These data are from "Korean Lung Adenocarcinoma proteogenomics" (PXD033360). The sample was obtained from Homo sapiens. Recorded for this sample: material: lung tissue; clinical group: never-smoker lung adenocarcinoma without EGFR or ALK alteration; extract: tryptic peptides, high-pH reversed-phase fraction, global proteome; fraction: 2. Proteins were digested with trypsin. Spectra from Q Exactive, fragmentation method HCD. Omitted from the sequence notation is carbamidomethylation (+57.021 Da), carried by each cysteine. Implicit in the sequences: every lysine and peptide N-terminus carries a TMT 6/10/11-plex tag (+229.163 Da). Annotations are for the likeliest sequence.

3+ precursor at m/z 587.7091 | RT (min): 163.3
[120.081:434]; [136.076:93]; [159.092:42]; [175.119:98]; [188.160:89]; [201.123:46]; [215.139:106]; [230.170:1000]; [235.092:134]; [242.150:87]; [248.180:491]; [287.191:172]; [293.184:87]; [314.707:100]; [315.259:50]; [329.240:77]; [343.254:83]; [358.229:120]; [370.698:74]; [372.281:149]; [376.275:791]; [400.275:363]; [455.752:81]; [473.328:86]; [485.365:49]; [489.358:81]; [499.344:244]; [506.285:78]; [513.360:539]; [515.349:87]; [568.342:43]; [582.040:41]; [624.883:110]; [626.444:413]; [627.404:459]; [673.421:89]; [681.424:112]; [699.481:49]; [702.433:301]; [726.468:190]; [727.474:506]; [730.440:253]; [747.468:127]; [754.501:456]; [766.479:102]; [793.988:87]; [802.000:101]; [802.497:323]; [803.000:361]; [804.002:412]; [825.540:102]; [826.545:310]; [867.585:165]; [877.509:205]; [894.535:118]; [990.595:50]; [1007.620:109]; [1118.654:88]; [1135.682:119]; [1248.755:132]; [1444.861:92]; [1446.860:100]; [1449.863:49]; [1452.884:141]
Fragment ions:
  376.28 y1
  747.47 y5
  894.54 y6
  1007.62 y7
  1135.68 y8
  568.34 y8^2
  1248.76 y9
  624.88 y9^2
  681.42 y10^2
  287.19 b1
  400.28 b2
  513.36 b3
  626.44 b4
  754.50 b5
  867.59 b6
  515.35 y2-NH3
  673.42 y4-NH3
  730.44 y5-NH3
  877.51 y6-NH3
  990.60 y7-NH3
  1118.65 y8-NH3
  372.28 a2
  485.37 a3
  242.15 LQ internal
  120.08 immonium F
  230.17 whole tag
Top candidate: GILLQLFGGTRK (confident, 99%)
Formula: C76[13C]8H143N19[15N]2O19
Calculated monoisotopic mass: 1760.1078 Da
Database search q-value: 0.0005
Protein: DNA replication licensing factor MCM4 (MCM4, P33991)
Protein's organism: Homo sapiens
Neutral mass: 1760.105 Da
Residues whose order the peaks leave open: G8-R11